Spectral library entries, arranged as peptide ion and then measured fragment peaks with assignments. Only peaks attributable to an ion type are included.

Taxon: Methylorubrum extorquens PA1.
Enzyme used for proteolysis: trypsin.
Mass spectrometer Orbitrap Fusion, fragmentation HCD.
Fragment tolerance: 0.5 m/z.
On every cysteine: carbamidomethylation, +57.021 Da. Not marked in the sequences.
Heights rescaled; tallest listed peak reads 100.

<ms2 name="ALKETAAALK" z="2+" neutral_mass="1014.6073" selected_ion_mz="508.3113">
<mz>416.3 129.1 703.6 831.6 157.1 574.5 473.0 147.2 685.6 242.3 704.6 185.2 260.1 442.4 832.5 756.6 402.3 424.5 331.3 814.6 869.7 667.4 614.5 556.5 443.5 870.6</mz>
<h>100 94 78 45 38 33 32 24 21 17 14 14 10 10 9 9 6 5 5 4 4 4 3 3 2 2</h>
<assignment>"y_8++" "y_1-H2O" "y_7" "y_8" "a_2" "y_6" "y_9++" "y_1" "b_7" "y_2-H2O" "y_7 iso1" "b_2" "y_2" "b_4" "y_8 iso1" "b_8" "y_4" "b_4-H2O" "y_3" "y_8-NH3" "b_9" "b_7-H2O" "b_6" "y_6-H2O" "b_4 iso1" "b_9 iso1"</assignment>
</ms2>
Match probability: 99%

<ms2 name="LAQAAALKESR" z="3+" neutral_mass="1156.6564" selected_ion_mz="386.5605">
<mz>519.4 262.2 774.7 703.6 632.5 352.5 845.6 523.1 775.6 391.3 704.5 520.4 185.1 423.2 175.2 316.7 487.6 244.3 392.2 373.3 455.4</mz>
<h>100 82 76 73 70 53 47 43 42 42 40 37 33 29 23 22 15 12 12 11 9</h>
<assignment>"y_4" "y_2" "y_7" "y_6" "y_5" "y_6++" "y_8" "y_10++" "y_7 iso1" "y_3" "y_6 iso1" "y_4 iso1" "b_2" "y_8++" "y_1" "y_5++" "y_9++" "y_2-H2O" "y_3 iso1" "y_3-H2O" "b_5"</assignment>
</ms2>
Match probability: 99%

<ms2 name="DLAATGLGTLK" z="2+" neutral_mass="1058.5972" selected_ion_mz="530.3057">
<mz>201.1 229.1 760.7 831.7 588.5 300.2 689.6 813.6 418.3 407.2 832.6 129.3 690.7 570.5 761.7</mz>
<h>100 55 36 33 30 29 28 11 10 9 9 8 4 3 3</h>
<assignment>"a_2" "b_2" "y_8" "y_9" "y_6" "b_3" "y_7" "y_9-H2O" "y_4" "y_9-H2O++" "y_9 iso1" "y_1-H2O" "y_7 iso1" "y_6-H2O" "y_8 iso1"</assignment>
</ms2>
Match probability: 99%